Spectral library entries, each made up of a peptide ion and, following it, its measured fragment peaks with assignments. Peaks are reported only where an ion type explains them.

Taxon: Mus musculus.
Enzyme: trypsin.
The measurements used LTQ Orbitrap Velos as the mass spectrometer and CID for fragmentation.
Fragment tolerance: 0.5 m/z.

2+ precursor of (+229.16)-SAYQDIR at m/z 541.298
175.17(3) = y1
271.17(3) = y2-NH3
288.22(59) = y2
532.46(2) = prec-H2O++
551.32(1) = b3
679.39(1) = b4
794.37(100) = b5
795.40(6) = b5 isotope
907.38(2) = b6
Certainty: confident, 99%